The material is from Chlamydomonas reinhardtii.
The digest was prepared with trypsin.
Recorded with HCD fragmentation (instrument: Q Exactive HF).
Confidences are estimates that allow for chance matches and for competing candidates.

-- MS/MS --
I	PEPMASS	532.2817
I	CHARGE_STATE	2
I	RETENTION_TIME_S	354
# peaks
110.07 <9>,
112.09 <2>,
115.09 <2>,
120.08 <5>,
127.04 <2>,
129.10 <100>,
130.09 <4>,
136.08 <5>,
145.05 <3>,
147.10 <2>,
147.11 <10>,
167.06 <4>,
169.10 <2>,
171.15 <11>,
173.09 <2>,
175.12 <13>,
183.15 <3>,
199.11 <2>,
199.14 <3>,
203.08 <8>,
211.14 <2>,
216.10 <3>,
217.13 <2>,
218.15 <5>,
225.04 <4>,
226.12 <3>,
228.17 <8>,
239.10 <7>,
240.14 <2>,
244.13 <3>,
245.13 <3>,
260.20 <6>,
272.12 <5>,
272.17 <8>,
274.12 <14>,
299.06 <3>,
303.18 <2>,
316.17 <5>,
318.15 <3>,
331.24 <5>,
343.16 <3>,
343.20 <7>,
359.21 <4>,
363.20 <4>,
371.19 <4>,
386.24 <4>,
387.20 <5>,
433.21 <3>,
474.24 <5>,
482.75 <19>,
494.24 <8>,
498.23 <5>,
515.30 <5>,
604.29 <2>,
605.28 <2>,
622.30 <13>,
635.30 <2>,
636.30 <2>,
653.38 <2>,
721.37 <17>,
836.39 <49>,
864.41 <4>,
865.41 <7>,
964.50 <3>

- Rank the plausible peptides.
  VKDVQMTSR - high

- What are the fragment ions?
  imm(R-17) = 112.09; y1 = 175.12; b2-17 = 211.14; b2 = 228.17; y2-17 = 245.13; internal DVQ = 343.16; b3 = 343.20; y3 = 363.20; y8-17^2+ = 474.24; y8^2+ = 482.75; y4 = 494.24; y5 = 622.30; y6 = 721.37; y7 = 836.39; y8 = 964.50

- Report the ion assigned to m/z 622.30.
  m/z 622.30: y5, the last 5 residues (QMTSR), charge 1+.

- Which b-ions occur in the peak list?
  b2 and b3.